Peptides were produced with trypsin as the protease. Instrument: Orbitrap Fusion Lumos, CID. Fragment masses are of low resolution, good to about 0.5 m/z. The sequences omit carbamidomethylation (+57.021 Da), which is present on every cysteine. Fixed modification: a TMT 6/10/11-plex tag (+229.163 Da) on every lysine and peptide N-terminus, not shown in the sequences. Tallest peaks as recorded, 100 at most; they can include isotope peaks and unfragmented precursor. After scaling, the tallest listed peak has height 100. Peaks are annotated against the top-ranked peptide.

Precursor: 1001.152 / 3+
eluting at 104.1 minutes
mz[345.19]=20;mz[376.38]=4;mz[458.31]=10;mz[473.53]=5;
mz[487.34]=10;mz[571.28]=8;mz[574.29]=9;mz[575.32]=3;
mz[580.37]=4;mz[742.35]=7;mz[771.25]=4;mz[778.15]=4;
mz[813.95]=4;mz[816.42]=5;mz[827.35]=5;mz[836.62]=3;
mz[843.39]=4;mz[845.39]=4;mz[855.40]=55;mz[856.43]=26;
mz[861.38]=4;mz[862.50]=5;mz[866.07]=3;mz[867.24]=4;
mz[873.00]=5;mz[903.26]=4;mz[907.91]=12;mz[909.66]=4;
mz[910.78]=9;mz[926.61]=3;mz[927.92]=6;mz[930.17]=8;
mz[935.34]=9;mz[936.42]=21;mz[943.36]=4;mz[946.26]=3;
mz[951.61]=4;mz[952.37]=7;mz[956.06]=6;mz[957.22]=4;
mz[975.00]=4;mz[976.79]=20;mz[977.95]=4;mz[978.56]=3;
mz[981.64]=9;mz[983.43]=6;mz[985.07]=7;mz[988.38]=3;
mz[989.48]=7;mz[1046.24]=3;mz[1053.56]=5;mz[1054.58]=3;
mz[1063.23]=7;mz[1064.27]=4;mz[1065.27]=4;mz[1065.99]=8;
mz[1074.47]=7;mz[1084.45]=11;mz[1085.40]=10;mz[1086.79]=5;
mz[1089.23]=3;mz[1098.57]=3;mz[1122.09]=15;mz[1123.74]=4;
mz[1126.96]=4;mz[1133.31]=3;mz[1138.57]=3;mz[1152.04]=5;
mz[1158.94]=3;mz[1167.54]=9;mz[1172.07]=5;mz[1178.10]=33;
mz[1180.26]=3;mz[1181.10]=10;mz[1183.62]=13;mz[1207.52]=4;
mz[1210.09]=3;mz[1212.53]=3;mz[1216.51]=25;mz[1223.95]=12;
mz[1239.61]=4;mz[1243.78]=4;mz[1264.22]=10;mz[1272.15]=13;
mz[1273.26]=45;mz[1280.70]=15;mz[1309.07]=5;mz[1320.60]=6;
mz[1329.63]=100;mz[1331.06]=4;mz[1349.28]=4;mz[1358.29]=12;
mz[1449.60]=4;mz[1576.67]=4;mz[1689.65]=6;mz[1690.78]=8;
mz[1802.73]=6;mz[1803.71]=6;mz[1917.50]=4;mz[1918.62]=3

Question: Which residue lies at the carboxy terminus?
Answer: Glycine, symbol G.

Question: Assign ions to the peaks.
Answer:
345.19 y4
458.31 y5
571.28 y6
827.35 y9
1084.45 y11
1183.62 y12
487.34 b3
574.29 b4
742.35 b6
855.40 b7
1053.56 b9
1239.61 b11
1152.04 b19^2
1216.51 b21^2
1329.63 b23^2
910.78 b16-H3PO4^2
1167.54 b21-H3PO4^2
1223.95 b22-H3PO4^2
575.32 b4 M+1
856.43 b7 M+1
1054.58 b9 M+1

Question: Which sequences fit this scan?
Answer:
#1 GTVSPALPTGES(ph)PEWVQEQGALLGPDG (0.98)